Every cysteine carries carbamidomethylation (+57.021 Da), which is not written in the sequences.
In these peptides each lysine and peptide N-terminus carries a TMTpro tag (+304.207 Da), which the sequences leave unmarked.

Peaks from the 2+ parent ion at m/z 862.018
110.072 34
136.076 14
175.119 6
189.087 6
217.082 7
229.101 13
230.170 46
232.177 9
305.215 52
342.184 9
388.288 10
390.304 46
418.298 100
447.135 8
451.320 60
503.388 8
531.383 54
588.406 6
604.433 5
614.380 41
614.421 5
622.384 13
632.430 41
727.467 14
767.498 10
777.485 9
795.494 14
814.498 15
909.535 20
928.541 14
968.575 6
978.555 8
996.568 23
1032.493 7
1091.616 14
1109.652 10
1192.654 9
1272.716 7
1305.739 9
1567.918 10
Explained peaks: y1 +K 451.320, y2 +Y 614.380, y3 +L 727.467, y4 +S 814.498, y5 +N 928.541, y7 +TY 1192.654, y8 +L 1305.739, b1 +L 418.298, b2 +L 531.383, b3 +T 632.430, b4 +Y 795.494, b5 +N 909.535, b6 +S 996.568, b7 +L 1109.652, b8 +Y 1272.716, b3-H2O 614.421, b4-H2O 777.485, b6-H2O 978.555, a1 390.304, a2 503.388, a3 604.433, a4 767.498, a6 968.575, imm Y 136.076, intact tag 305.215
Hits:
  LLTYNSLYK | secure
Bond coverage: 8 of 8; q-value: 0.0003; Species: Homo sapiens; Precursor neutral mass: 1722.021 Da; Residues whose order the peaks leave open: none

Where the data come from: Sample organism: Homo sapiens. Sample conditions: strain: HepaRG. Proteins were subjected to digestion with trypsin.